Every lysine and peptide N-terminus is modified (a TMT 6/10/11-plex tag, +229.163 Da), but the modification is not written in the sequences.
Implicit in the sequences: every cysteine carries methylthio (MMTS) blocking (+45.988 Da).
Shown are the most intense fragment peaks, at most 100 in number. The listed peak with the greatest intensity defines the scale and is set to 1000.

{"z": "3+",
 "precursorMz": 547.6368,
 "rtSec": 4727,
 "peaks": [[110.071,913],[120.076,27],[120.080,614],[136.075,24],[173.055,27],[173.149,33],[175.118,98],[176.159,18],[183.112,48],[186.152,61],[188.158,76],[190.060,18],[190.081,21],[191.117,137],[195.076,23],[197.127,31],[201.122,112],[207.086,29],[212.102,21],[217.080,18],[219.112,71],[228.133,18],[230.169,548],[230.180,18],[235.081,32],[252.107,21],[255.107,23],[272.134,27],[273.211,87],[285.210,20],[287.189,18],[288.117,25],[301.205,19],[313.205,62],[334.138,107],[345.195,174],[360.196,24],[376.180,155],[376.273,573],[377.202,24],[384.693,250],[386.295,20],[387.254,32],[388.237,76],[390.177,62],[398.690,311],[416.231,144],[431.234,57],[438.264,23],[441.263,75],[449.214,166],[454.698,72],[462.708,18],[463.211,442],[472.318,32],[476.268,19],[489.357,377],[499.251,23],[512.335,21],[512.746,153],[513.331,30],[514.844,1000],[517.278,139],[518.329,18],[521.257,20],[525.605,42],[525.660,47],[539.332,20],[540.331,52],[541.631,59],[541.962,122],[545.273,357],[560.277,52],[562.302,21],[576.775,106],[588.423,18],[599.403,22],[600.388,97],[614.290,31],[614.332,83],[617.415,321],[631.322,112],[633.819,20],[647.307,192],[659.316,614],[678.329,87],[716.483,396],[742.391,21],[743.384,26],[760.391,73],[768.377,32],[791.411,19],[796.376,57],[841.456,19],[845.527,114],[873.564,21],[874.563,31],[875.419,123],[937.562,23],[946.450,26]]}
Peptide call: DAENHEVQLK (99%)
Modifications: only the fixed ones; Molecular formula: C65[13C]8H119N17[15N]2O23; Mass error: -3.0 ppm; Neutral mass: 1639.889 Da
Peak labels: {"110.07": "imm(H)", "228.13": "internal-VQ", "230.17": "tag ion", "252.11": "internal-NH", "345.20": "b1", "376.27": "y1", "388.24": "a2", "390.18": "b5-NH3++", "398.69": "b5++", "416.23": "b2", "454.70": "b6-NH3++", "463.21": "b6++", "489.36": "y2", "512.75": "b7++", "517.28": "a3", "541.63": "precursor-H2O+++", "541.96": "precursor-NH3+++", "545.27": "b3", "576.78": "b8++", "599.40": "y3-H2O", "600.39": "y3-NH3", "617.42": "y3", "631.32": "a4", "659.32": "b4", "716.48": "y4", "768.38": "a5", "796.38": "b5", "845.53": "y5"}

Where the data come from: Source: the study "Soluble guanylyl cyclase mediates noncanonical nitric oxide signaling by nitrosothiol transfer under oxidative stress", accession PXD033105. The study covers Mus musculus and Rattus norvegicus. The proteins were cleaved with trypsin. Instrument used: Q Exactive HF.